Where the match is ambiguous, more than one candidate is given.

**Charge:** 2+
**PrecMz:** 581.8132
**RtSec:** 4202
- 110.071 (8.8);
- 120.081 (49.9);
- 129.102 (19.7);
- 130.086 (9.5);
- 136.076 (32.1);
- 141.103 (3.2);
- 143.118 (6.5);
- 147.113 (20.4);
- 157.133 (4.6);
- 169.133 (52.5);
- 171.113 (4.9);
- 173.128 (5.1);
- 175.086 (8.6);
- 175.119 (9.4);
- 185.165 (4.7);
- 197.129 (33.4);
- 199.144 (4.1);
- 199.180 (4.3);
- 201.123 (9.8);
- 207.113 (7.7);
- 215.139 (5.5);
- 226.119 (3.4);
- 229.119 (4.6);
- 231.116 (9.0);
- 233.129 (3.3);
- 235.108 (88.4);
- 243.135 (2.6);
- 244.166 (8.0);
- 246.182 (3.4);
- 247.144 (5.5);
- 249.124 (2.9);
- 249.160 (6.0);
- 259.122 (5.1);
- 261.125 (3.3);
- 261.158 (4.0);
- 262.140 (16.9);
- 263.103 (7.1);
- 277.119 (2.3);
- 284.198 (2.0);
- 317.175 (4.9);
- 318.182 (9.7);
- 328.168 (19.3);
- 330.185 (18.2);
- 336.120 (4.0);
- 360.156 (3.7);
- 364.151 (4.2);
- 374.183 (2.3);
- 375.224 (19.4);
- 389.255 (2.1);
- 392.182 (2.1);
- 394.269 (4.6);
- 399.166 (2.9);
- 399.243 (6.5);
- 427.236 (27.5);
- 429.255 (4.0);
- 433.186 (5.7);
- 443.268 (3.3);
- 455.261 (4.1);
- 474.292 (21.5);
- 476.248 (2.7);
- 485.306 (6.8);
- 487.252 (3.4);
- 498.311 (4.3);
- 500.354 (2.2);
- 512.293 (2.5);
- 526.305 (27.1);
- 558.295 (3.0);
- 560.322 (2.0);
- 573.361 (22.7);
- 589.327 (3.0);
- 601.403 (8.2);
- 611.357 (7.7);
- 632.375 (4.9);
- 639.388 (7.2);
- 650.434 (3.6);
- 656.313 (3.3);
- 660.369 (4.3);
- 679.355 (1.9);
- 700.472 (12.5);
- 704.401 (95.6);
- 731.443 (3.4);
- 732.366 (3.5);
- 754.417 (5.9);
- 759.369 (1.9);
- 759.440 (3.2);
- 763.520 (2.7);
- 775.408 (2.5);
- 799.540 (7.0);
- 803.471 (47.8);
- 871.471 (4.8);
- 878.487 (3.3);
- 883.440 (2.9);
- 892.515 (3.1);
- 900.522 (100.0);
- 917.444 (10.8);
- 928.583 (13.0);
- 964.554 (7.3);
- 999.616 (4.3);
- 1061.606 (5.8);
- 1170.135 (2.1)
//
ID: DFPVMVVIDK
Conf.: 0.99
Molecular formula: C54H87N11O15S | Calculated mass: 1161.6104 Da | Intensity explained: 67% | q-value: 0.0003 | Residues whose order the peaks leave open: D1-F2
Ion assignments: 120.081 is imm. F, 129.102 is y1-H2O+, 130.086 is y1-NH3+, 147.113 is y1+, 169.133 is internal-PV-CO, 197.129 is internal-PV, 199.144 is internal-VV, 201.123 is internal-ID-CO, 229.119 is internal-ID, 231.116 is internal-VM, 235.108 is a2+, 262.140 is y2+, 263.103 is b2+, 328.168 is internal-PVM, 330.185 is internal-VMV, 360.156 is b3+, 375.224 is y3+, 427.236 is internal-PVMV, 429.255 is internal-VMVV, 443.268 is internal-MVVI, 474.292 is y4+, 526.305 is internal-PVMVV, 573.361 is y5+, 639.388 is internal-PVMVVI, 704.401 is y6+, 803.471 is y7+, 900.522 is y8+

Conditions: Digestion enzyme: trypsin. The mass spectrometer used for acquisition was Orbitrap Exploris 480.